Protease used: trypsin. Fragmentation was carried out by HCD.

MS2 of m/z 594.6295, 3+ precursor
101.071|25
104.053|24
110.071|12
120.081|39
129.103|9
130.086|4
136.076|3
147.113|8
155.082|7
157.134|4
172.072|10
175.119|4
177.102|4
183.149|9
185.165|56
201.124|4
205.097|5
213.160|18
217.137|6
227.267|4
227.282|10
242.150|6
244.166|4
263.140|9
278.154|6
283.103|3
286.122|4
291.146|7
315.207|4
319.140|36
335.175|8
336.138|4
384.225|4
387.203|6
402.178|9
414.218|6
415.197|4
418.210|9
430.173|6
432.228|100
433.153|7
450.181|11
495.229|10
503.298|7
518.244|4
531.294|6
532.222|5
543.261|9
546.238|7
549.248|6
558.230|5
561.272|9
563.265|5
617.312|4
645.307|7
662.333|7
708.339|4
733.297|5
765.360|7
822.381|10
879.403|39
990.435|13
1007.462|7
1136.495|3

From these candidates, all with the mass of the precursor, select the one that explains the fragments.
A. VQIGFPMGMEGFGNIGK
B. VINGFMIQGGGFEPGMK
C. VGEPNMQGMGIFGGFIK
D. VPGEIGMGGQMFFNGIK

B fits best. Number of matched b and y ions: 1 for A, 14 for B, 1 for C and 1 for D.

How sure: 99%
Assigned peaks:
mz,ion
101.071,Imm-Q
104.053,Imm-M
120.081,Imm-F
129.103,y1-H2O
130.086,y1-NH3
147.113,y1
155.082,int(PG)
172.072,int(NG)
177.102,int(GF-CO)
185.165,a2
205.097,int(GF)
213.160,b2
242.150,int(IQ)
278.154,y2
286.122,int(PGM)
319.140,int(NGF)
335.175,y3
336.138,int(GFM)
384.225,b4
414.218,y4-H2O
415.197,y4-NH3
432.228,y4
450.181,int(NGFM)
495.229,y10-H2O^2
503.298,a5
531.294,b5
543.261,y5-H2O
561.272,y5
645.307,b6-NH3
662.333,b6
708.339,y6
765.360,y7
822.381,y8
879.403,y9
990.435,y10-NH3
1007.462,y10